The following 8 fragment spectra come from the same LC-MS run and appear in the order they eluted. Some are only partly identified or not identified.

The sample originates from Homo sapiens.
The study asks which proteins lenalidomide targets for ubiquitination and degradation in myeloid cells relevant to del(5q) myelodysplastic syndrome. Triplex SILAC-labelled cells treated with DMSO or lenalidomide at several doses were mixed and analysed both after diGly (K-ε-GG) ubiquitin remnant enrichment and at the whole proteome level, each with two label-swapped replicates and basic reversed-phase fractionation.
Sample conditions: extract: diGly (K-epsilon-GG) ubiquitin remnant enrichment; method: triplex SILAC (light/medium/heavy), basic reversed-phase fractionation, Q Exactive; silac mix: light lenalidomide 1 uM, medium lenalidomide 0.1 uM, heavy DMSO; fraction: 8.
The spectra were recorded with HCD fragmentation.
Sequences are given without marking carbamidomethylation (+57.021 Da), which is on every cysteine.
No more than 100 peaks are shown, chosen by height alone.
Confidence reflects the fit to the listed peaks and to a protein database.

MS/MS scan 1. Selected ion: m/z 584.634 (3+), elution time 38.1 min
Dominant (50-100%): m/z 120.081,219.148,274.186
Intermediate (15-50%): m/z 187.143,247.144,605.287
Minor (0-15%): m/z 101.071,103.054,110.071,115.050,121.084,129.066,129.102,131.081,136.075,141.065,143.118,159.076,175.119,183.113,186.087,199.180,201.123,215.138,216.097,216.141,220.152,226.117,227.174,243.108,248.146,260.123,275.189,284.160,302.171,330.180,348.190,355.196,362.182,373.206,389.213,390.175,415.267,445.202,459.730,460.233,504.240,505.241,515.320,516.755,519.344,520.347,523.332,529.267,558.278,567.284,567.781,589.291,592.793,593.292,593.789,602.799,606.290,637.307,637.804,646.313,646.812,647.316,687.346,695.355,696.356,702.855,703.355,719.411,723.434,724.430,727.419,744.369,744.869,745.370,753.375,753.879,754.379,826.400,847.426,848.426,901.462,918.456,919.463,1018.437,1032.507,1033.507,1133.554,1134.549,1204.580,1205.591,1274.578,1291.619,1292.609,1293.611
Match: FVTLSATNAKTNDVRD
Confidence: confident, 98%
Modified residues: none
Monoisotopic mass: 1750.8850 Da
Share of listed intensity explained: 67%
From protein: ATPase WRNIP1 (WRNIP1, Q96S55)
Residues the ladder does not order: F1-V2, K10-N12, V14-D16
What each peak is: 120.08 (F immonium), 121.08 (F immonium isotope), 131.08 (int SA-CO), 141.07 (int SA-H2O), 159.08 (int SA), 183.11 (int VT-H2O), 186.09 (int NA), 187.14 (int TL-CO), 201.12 (int VT), 215.14 (int TL), 216.10 (int TN), 216.14 (int TL isotope), 219.15 (a2), 220.15 (a2 isotope), 247.14 (b2), 248.15 (b2 isotope), 260.12 (int SAT), 284.16 (int TLS-H2O), 302.17 (int TLS), 330.18 (b3-H2O), 348.19 (b3), 373.21 (int TLSA), 389.21 (y3), 459.73 (y8^2+), 460.23 (y8^2+ isotope), 504.24 (y4), 505.24 (y4 isotope), 516.76 (y9^2+), 558.28 (y10-H2O^2+), 567.28 (y10^2+), 567.78 (y10^2+ isotope), 602.80 (y11^2+), 637.31 (y12-H2O^2+), 637.80 (y12-NH3^2+), 646.31 (y12^2+), 646.81 (y12^2+ isotope), 647.32 (y12^2+ 2nd isotope), 702.86 (y13^2+), 703.36 (y13^2+ isotope), 744.37 (y14-H2O^2+), 744.87 (y14-H2O^2+ isotope), 745.37 (y14-H2O^2+ 2nd isotope), 753.38 (y14^2+), 753.88 (y14^2+ isotope), 754.38 (y14^2+ 2nd isotope), 847.43 (y7), 848.43 (y7 isotope), 918.46 (y8), 919.46 (y8 isotope), 1032.51 (y9), 1033.51 (y9 isotope), 1133.55 (y10), 1134.55 (y10 isotope), 1204.58 (y11), 1205.59 (y11 isotope), 1274.58 (y12-NH3), 1291.62 (y12)

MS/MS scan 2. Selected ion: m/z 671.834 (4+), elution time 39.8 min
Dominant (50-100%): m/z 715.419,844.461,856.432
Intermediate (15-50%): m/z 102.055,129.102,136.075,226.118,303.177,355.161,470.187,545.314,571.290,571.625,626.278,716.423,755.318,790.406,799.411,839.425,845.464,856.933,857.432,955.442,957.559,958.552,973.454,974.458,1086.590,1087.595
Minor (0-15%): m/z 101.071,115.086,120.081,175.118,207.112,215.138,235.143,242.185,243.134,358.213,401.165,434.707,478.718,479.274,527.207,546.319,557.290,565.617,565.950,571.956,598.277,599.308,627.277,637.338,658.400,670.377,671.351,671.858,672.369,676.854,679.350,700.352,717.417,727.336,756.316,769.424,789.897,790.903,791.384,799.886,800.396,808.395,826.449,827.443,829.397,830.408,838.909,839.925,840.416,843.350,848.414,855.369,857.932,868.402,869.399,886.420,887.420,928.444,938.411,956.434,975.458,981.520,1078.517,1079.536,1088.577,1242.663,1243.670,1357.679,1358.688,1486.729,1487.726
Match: IKNENTEGSPQEDGVELEGLKQ(+0.98)RL
Confidence: probable, 90%
Modified residues: deamidation on Q22
Monoisotopic mass: 2683.3301 Da
Share of listed intensity explained: 36%
From protein: DNA topoisomerase 2-alpha (TOP2A, P11388)
Residues the ladder does not order: I1-K2, N3-E4, P10-Q11, D13-V15, L17-L24
What each peak is: 101.07 (Q immonium), 102.06 (E immonium), 242.19 (b2), 243.13 (b4^2+), 401.17 (int EDGV), 434.71 (b8-H2O^2+), 478.72 (b9-NH3^2+), 527.21 (int PQEDG), 571.29 (y15^3+), 571.63 (y15^3+ isotope), 571.96 (y15^3+ 2nd isotope), 599.31 (b5), 679.35 (y12^2+), 700.35 (b6), 799.41 (y14-NH3^2+), 829.40 (b7), 855.37 (b16-H2O^2+), 856.43 (y15^2+), 856.93 (y15^2+ isotope), 857.43 (y15^2+ 2nd isotope), 857.93 (y15^2+ 3rd isotope), 868.40 (b8-H2O), 869.40 (b8-H2O isotope), 886.42 (b8), 887.42 (b8 isotope), 955.44 (b9-H2O), 957.56 (y8), 973.45 (b9), 974.46 (b9 isotope), 975.46 (b9 2nd isotope), 1086.59 (y9), 1087.60 (y9 isotope), 1486.73 (y13), 1487.73 (y13 isotope)

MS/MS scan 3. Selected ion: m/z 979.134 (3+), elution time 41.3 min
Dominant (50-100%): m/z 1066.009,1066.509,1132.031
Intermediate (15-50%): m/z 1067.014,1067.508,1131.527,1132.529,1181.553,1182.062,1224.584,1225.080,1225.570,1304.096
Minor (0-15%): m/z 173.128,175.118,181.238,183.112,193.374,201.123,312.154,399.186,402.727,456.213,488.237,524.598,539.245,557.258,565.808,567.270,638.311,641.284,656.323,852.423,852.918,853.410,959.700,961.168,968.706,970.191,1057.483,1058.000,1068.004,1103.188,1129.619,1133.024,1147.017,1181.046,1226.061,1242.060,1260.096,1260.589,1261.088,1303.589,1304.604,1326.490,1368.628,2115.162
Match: VTESASVMPSQDVSGSEDTFPN(+0.98)KRPRL
Confidence: possible, 60%
What each peak is: 173.13 (a2), 183.11 (b2-H2O), 201.12 (b2), 312.15 (b3-H2O), 399.19 (b4-H2O), 488.24 (b5), 557.26 (b6-H2O), 656.32 (b7-H2O), 852.42 (y15^2+), 852.92 (y15^2+ isotope), 1057.48 (y19-NH3^2+), 1066.01 (y19^2+), 1066.51 (y19^2+ isotope), 1067.01 (y19^2+ 2nd isotope), 1067.51 (y19^2+ 3rd isotope), 1129.62 (y9), 1131.53 (y20^2+), 1132.03 (y20^2+ isotope), 1132.53 (y20^2+ 2nd isotope), 1133.02 (y20^2+ 3rd isotope), 1181.05 (y21^2+), 1181.55 (y21^2+ isotope), 1182.06 (y21^2+ 2nd isotope), 1224.58 (y22^2+), 1225.08 (y22^2+ isotope), 1260.10 (y23^2+), 1260.59 (y23^2+ isotope), 1261.09 (y23^2+ 2nd isotope), 1303.59 (y24^2+), 1304.10 (y24^2+ isotope), 1304.60 (y24^2+ 2nd isotope)

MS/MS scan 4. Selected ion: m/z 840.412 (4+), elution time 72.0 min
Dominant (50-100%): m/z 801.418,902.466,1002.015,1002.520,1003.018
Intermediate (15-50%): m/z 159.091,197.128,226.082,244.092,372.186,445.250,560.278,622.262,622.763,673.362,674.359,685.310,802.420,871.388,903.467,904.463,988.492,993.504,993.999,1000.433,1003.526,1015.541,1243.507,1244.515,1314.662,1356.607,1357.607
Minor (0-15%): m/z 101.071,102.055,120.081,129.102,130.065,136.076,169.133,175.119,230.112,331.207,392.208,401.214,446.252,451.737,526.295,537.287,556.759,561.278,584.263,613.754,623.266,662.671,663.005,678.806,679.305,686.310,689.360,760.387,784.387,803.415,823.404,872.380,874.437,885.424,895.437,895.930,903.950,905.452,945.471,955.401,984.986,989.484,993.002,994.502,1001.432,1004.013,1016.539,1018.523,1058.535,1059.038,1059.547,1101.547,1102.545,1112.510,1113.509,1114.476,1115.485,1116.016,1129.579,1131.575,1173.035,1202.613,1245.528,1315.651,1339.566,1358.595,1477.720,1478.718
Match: KQDPDTWENELPVSKYANN(+0.98)LTQLDNGVRI
Confidence: possible, 45%
Competing matches: KQDPDTWENELPVSKYAN(+0.98)NLTQLDNGVRI (possible, 45%)
From protein: Ubiquitin carboxyl-terminal hydrolase 13 (USP13, Q92995)
What each peak is under the best match: 101.07 (Q immonium), 102.06 (E immonium), 120.08 (b2-H2O^2+), 136.08 (Y immonium), 159.09 (W immonium), 169.13 (int PV-CO), 197.13 (int PV), 230.11 (int TQ), 244.09 (int QD), 372.19 (b3), 584.26 (b5), 613.75 (b10-NH3^2+), 622.26 (b10^2+), 622.76 (b10^2+ isotope), 623.27 (b10^2+ 2nd isotope), 673.36 (y6), 674.36 (y6 isotope), 678.81 (b11^2+), 679.31 (b11^2+ isotope), 685.31 (b6), 686.31 (b6 isotope), 871.39 (b7), 895.44 (y16-NH3^2+), 903.95 (y16^2+), 993.50 (y18-NH3^2+), 994.00 (y18-NH3^2+ isotope), 994.50 (y18-NH3^2+ 2nd isotope), 1000.43 (b8), 1001.43 (b8 isotope), 1002.02 (y18^2+), 1002.52 (y18^2+ isotope), 1003.02 (y18^2+ 2nd isotope), 1003.53 (y18^2+ 3rd isotope), 1015.54 (y9), 1016.54 (y9 isotope), 1114.48 (b9), 1115.49 (b9 isotope), 1116.02 (b19^2+), 1243.51 (b10), 1244.52 (b10 isotope), 1245.53 (b10 2nd isotope), 1339.57 (b11-NH3), 1356.61 (b11), 1357.61 (b11 isotope), 1477.72 (b26-H2O^2+)

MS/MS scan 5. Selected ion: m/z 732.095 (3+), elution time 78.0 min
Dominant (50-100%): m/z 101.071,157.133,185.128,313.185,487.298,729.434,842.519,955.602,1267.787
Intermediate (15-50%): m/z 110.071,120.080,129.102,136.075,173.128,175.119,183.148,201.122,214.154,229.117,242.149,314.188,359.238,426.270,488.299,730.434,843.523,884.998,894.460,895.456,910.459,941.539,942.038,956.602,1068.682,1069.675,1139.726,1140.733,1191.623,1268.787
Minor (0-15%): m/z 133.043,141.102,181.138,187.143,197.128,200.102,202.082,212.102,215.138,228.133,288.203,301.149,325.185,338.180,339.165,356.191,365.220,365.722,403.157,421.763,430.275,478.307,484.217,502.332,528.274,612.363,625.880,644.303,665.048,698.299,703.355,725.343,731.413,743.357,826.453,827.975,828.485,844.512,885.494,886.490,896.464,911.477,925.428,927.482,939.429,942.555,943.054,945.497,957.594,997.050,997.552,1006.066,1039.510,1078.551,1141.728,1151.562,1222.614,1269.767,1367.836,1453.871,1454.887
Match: AIQLNSNSVQALLLKGAALRN
Confidence: confident, 98%
Modified residues: none
Monoisotopic mass: 2193.2593 Da
Share of listed intensity explained: 61%
From protein: Anaphase-promoting complex subunit 7 (ANAPC7, Q9UJX3)
Residues the ladder does not order: A1-I2, S6-N7, S8-V9, K15-N21
What each peak is: 101.07 (Q immonium), 157.13 (a2), 185.13 (b2), 200.10 (int QA), 202.08 (int NS), 214.15 (int IQ-CO), 228.13 (int LN), 242.15 (int IQ), 301.15 (int NSV), 313.19 (b3), 314.19 (b3 isotope), 356.19 (int QLN), 365.22 (y7^2+), 365.72 (y7^2+ isotope), 403.16 (int NSNS), 421.76 (y8^2+), 426.27 (b4), 478.31 (y9^2+), 625.88 (y12-NH3^2+), 729.43 (y7), 730.43 (y7 isotope), 827.98 (y16^2+), 842.52 (y8), 843.52 (y8 isotope), 885.00 (y17^2+), 885.49 (y17^2+ isotope), 910.46 (b9-NH3), 927.48 (b9), 941.54 (y18^2+), 942.04 (y18^2+ isotope), 955.60 (y9), 956.60 (y9 isotope), 997.05 (y19-NH3^2+), 997.55 (y19-NH3^2+ isotope), 1068.68 (y10), 1139.73 (y11), 1140.73 (y11 isotope), 1141.73 (y11 2nd isotope), 1267.79 (y12), 1268.79 (y12 isotope), 1453.87 (y14), 1454.89 (y14 isotope)

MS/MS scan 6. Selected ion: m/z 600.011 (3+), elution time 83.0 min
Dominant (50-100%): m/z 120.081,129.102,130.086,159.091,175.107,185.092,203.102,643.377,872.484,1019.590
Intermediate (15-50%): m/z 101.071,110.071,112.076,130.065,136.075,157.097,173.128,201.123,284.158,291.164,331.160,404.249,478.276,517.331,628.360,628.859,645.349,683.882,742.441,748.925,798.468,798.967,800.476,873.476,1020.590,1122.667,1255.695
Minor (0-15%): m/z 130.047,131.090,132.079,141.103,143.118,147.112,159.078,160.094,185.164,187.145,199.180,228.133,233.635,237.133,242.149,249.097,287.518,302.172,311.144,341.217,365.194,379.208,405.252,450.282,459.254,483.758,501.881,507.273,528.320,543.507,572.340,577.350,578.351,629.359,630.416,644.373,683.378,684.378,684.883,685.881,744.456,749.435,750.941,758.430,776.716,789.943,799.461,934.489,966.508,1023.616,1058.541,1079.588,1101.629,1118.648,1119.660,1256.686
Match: TTVIQHVFQNLILGSK
Confidence: confident, 99%
Modified residues: none
Monoisotopic mass: 1797.0149 Da
Share of listed intensity explained: 62%
From protein: Centromere protein H (CENPH, Q9H3R5)
Residues the ladder does not order: I4-Q5, F8-Q9, G14-S15
What each peak is: 101.07 (Q immonium), 110.07 (H immonium), 120.08 (F immonium), 129.10 (y1-H2O), 130.09 (y1-NH3), 131.09 (y1-NH3 isotope), 147.11 (y1), 173.13 (int TV-CO), 175.11 (a2), 185.09 (b2-H2O), 201.12 (int TV), 203.10 (b2), 228.13 (int NL), 237.13 (int HV), 242.15 (int IQ), 284.16 (b3-H2O), 291.16 (y3), 302.17 (b3), 341.22 (int VIQ), 365.19 (int QHV), 379.21 (int IQH), 404.25 (y4), 405.25 (y4 isotope), 478.28 (int VIQH), 517.33 (y5), 628.36 (y11^2+), 628.86 (y11^2+ isotope), 629.36 (y11^2+ 2nd isotope), 630.42 (y6), 683.38 (y12-H2O^2+), 683.88 (y12-NH3^2+), 684.38 (y12-NH3^2+ isotope), 684.88 (y12-NH3^2+ 2nd isotope), 744.46 (y7), 748.93 (y13^2+), 789.94 (y14-NH3^2+), 798.47 (y14^2+), 798.97 (y14^2+ isotope), 1019.59 (y9), 1020.59 (y9 isotope), 1101.63 (y10-NH3), 1118.65 (y10), 1119.66 (y10 isotope), 1255.70 (y11)

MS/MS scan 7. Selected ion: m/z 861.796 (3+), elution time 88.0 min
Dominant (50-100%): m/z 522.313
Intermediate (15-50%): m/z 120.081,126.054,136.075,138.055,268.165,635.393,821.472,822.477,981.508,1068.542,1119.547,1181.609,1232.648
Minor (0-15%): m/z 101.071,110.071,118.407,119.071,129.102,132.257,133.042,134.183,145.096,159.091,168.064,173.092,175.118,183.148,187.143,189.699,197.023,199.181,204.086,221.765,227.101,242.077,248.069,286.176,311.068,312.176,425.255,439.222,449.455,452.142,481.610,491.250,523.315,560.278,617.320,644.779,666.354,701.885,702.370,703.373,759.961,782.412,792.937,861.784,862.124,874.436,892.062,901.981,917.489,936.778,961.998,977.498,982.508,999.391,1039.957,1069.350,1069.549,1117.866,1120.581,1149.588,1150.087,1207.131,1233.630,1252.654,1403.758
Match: TALTCPHPLAGIVALSCWLPLHR
Confidence: confident, 99%
Modified residues: only the fixed ones
Monoisotopic mass: 2582.3614 Da
Share of listed intensity explained: 55%
From protein: Acyl-protein thioesterase 2 (LYPLA2, O95372)
Residues the ladder does not order: T1-A2, T4-G11
What each peak is: 110.07 (H immonium), 133.04 (C(cam) immonium), 145.10 (a2), 159.09 (W immonium), 173.09 (b2), 175.12 (y1), 248.07 (int SC), 268.17 (b3-H2O), 286.18 (b3), 312.18 (y2), 425.26 (y3), 491.25 (y7^2+), 522.31 (y4), 523.32 (y4 isotope), 560.28 (b11^2+), 635.39 (y5), 666.35 (b13^2+), 701.89 (b14^2+), 792.94 (b16-H2O^2+), 821.47 (y6), 822.48 (y6 isotope), 861.78 (precursor^3+), 862.12 (precursor^3+ isotope), 981.51 (y7), 982.51 (y7 isotope), 1068.54 (y8), 1069.55 (y8 isotope), 1119.55 (b11), 1149.59 (y20^2+), 1150.09 (y20^2+ isotope), 1181.61 (y9), 1232.65 (b12), 1252.65 (y10)

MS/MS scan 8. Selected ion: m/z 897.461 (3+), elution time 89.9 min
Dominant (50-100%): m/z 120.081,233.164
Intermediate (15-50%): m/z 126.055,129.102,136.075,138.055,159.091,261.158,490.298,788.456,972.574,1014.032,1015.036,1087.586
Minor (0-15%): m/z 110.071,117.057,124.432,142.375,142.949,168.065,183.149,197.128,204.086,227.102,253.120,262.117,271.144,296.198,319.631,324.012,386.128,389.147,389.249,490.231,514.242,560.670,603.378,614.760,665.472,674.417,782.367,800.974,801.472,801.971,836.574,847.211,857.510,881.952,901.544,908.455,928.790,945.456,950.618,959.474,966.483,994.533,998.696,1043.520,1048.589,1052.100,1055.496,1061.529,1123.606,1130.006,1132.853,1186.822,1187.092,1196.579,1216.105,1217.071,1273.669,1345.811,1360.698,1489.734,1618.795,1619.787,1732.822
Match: LFNDSSPVVLEESWDALN(+0.98)AITKKL
Confidence: possible, 50%
Competing matches: LFNDSSPVVLEESWDALNAITKKL as its M+1 isotope (unlikely, 10%)
What each peak is under the best match: 120.08 (F immonium), 159.09 (W immonium), 233.16 (a2), 261.16 (b2), 296.20 (int PVV), 389.15 (int SWD), 490.23 (b4), 959.47 (b9), 1216.11 (b22^2+)